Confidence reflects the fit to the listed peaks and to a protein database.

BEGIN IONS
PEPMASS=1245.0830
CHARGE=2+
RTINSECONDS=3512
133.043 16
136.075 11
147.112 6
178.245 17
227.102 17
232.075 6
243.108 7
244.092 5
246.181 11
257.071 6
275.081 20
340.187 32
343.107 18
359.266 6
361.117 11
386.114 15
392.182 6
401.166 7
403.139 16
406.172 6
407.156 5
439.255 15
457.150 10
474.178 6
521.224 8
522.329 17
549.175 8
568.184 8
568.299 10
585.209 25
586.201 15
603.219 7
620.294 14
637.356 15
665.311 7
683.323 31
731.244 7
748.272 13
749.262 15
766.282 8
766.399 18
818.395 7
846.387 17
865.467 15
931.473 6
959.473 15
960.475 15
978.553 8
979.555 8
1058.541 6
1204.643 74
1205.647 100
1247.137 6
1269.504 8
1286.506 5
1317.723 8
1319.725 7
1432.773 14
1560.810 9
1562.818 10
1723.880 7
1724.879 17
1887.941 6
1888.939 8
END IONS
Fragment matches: Imm-C(cam) = 133.04, Imm-Y = 136.08, y1 = 147.11, y2 = 246.18, int IPE = 340.19, b3-18 = 343.11, y3 = 359.27, b3 = 361.12, int DYL = 392.18, int C[Carbamidomethyl]NQ = 403.14, int NQY = 406.17, int YEN = 407.16, int PEIV = 439.26, b4-18 = 457.15, int AC[Carbamidomethyl]NQ = 474.18, int EDYL = 521.22, y4 = 522.33, int PEIVE = 568.30, b5-18 = 585.21, b5 = 603.22, y5 = 637.36, int PEIVED = 683.32, b6-18 = 748.27, b6-17 = 749.26, b6 = 766.28, y6 = 766.40, y7 = 865.47, y8 = 978.55, y8+i = 979.56, y10 = 1204.64, y10+i = 1205.65, y11 = 1317.72, y13 = 1560.81, y14 = 1723.88
Rank 1: EAC[Carbamidomethyl]NQYYENIPEIVEDYLVK, near certain, 99%
Precursor mass error: +1.9 ppm
Explained intensity: 65%
Bond coverage: 14 of 19
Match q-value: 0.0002
Measured neutral mass: 2488.151 Da
Order not shown by the fragments: E1-C3, N4-Q5, E8-N9, P11-E12

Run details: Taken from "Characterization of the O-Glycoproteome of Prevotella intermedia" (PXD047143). Taxon: Prevotella intermedia ATCC 25611 = DSM 20706. Experimental condition: strain: ATCC 25611. Digestion protease: trypsin. Which instrument and fragmentation? Orbitrap Fusion Lumos and HCD.